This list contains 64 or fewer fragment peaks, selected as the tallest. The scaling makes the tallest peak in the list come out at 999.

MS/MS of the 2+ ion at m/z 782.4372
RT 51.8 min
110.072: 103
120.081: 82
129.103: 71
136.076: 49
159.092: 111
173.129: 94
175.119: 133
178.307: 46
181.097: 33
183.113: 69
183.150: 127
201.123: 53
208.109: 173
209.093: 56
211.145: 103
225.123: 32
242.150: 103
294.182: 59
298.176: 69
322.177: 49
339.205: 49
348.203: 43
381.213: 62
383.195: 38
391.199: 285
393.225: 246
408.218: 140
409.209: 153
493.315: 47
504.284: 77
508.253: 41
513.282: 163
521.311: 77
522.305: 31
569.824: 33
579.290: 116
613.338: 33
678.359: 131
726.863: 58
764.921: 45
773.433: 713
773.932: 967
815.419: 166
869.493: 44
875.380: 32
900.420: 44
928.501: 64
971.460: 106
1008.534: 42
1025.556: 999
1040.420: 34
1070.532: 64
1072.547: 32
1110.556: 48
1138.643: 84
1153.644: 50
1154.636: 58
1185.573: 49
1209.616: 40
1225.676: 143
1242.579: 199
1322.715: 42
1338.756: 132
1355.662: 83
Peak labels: 175.119 y1, 393.225 y3, 508.253 y4, 579.290 y5, 678.359 y6, 815.419 y7, 928.501 y8, 1025.556 y9, 513.282 y9²⁺, 1138.643 y10, 569.824 y10²⁺, 1225.676 y11, 613.338 y11²⁺, 1338.756 y12, 339.205 b3, 1008.534 y9-NH3, 208.109 b2-H2O, 209.093 b2-NH3, 322.177 b3-NH3, 409.209 b4-NH3, 521.311 b5-H2O, 869.493 b8-NH3, 1153.644 b11-H2O, 773.433 parent-H2O²⁺, 773.932 parent-NH3²⁺, 173.129 internal LS-CO, 183.113 internal LS-H2O, 201.123 internal LS, 298.176 internal PLS, 348.203 internal PLH, 110.072 immonium H, 120.081 immonium F
Peptide: QPLSLPLHVADAFR, 0.99
Modifications: none
Error: +1.9 ppm
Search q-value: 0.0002
Residues the ladder does not order: Q1-P2, A12-F13
Likely co-fragmented peptide: LPIGDVATQYFADR (2+, m/z 783.40): 211.145 b2, 900.420 y7, 971.460 y8, 1070.532 y9, 1242.579 y11, 1355.662 y12

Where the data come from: The digest was prepared with trypsin. Acquired on Orbitrap Fusion Lumos with HCD.